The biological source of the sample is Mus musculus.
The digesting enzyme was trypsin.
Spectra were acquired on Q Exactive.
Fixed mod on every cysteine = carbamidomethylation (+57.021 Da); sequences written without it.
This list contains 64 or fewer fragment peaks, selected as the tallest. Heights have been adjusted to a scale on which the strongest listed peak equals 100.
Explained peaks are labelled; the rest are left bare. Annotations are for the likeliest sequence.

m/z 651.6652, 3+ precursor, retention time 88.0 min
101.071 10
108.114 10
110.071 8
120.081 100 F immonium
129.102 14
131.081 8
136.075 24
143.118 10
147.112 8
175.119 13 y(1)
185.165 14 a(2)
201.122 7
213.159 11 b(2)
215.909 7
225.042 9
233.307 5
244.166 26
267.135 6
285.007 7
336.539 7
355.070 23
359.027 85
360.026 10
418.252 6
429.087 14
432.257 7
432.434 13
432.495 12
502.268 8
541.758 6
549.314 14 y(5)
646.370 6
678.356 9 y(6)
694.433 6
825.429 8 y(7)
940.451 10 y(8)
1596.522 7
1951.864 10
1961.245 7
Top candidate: VLVDMDGVLADFEGGFLR
How sure: 90%
Calculated mass: 1951.9713 Da; Explained intensity: 32%; Bonds covered: 6 of 17; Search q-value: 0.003; Species: Mus musculus; Residues whose order the peaks leave open: V1-L2, V3-A10, G14-L17